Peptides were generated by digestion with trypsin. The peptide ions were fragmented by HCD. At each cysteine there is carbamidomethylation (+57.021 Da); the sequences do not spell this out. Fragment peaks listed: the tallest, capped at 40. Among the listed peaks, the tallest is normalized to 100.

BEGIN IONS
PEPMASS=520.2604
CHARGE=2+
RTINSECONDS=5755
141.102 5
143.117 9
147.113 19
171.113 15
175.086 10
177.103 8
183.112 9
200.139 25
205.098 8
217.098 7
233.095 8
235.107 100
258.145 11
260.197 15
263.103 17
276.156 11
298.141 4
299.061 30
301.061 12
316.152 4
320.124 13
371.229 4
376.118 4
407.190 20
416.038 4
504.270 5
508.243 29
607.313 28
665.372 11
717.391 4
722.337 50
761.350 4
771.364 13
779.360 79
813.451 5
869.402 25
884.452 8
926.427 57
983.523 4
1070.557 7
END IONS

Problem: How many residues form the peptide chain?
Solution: 9 residues.

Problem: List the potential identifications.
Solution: LGFDVTMEK (high)

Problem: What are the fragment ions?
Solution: y1 = 147.113; y2 = 276.156; y4 = 508.243; y5 = 607.313; y6 = 722.337; y7 = 869.402; y8 = 926.427; b2 = 171.113; y2-H2O = 258.145; a2 = 143.117; internal DVT-H2O = 298.141; internal DVT = 316.152; internal GFD = 320.124